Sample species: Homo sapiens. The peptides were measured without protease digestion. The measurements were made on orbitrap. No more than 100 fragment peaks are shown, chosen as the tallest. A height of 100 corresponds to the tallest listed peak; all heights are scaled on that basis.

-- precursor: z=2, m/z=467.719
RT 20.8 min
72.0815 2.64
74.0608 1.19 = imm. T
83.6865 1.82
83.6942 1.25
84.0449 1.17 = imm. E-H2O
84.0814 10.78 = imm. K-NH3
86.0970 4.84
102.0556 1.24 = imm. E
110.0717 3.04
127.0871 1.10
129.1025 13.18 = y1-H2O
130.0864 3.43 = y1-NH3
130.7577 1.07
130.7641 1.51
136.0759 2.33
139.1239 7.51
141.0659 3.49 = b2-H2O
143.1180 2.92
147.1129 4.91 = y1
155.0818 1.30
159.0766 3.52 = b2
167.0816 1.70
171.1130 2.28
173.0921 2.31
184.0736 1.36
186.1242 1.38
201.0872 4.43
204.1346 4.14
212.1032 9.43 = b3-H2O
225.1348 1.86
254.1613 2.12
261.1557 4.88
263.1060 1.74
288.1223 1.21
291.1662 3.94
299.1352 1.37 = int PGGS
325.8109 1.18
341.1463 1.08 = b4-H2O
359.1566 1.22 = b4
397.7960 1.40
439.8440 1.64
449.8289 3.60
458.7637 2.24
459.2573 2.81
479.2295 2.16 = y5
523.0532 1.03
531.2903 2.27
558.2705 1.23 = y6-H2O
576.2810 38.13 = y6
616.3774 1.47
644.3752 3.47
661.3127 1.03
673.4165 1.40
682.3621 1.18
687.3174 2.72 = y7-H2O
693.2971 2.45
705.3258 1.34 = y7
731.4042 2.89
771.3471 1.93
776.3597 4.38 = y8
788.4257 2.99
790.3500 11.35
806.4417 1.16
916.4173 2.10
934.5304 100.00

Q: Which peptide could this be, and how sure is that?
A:
* GTAEPGGSMK, 0.99

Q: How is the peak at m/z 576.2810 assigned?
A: Assignment for m/z 576.2810: y6, i.e. the last 6 residues (PGGSMK), charge 1+.

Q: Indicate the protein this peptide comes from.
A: Smoothelin (SMTN, P53814), residues 449 to 458.